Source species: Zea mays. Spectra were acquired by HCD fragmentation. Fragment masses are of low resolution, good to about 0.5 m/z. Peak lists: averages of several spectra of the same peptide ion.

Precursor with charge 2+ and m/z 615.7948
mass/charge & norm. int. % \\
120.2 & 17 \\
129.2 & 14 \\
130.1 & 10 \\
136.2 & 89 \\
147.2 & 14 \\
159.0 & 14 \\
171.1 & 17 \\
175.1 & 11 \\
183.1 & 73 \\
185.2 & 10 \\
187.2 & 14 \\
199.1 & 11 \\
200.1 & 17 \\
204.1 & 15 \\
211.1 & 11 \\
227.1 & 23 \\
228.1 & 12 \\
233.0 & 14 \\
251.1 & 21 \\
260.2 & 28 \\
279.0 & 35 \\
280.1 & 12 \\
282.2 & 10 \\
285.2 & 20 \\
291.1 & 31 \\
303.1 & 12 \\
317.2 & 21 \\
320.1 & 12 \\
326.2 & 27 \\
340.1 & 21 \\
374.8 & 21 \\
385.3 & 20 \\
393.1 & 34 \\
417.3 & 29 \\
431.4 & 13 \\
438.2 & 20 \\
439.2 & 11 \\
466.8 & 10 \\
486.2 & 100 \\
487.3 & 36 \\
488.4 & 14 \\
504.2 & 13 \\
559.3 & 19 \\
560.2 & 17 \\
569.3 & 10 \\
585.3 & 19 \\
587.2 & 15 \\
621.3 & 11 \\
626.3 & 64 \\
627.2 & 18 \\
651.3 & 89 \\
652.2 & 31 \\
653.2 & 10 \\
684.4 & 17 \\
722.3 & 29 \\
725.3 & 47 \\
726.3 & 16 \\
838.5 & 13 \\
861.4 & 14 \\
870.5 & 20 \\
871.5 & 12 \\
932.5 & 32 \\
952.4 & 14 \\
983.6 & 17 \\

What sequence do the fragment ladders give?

Converting the precursor at m/z 615.7948 (2+) to neutral mass gives 1229.575 Da.

y fragments, read from the C-terminus, starting with one water and one proton (19.018):
y1 147.2: +128.2 = K/Q
y2 204.1: +56.9 = G
y3 291.1: +87.0 = S
y4 438.2: +147.1 = F
y5 569.3: +131.1 = M
y6 626.3: +57.0 = G
y7 725.3: +99.0 = V
y8 838.5: +113.2 = L/I
y9 952.4: +113.9 = N
What is left from the last y ion to MH+: 278.2 = tentatively D + Y, or F + M, or M + M(+15.99), order unknown

We read the b series from the N-terminus, starting from a proton (1.007):
b2 279.0: +278.0 = tentatively D + Y, or F + M, or M + M(+15.99), order unknown
b3 393.1: +114.1 = N

Partial sequence: {278.0}NLVGMFSG(K/Q). L = Leu or Ile.

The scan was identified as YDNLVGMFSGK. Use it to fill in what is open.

YD accounts for the 278.0 gap (calc. 278.090).
Peptide mass: 1229.575 Da (calculated).

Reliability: 0.99
Peak assignments: 120.2 [immonium F] | 147.2 [y1] | 204.1 [y2] | 251.1 [a2] | 279.0 [b2] | 285.2 [y5++] | 291.1 [y3] | 393.1 [b3] | 438.2 [y4] | 569.3 [y5] | 587.2 [b5-H2O] | 626.3 [y6] | 627.2 [y6 M+1] | 725.3 [y7] | 726.3 [y7 M+1] | 838.5 [y8] | 952.4 [y9]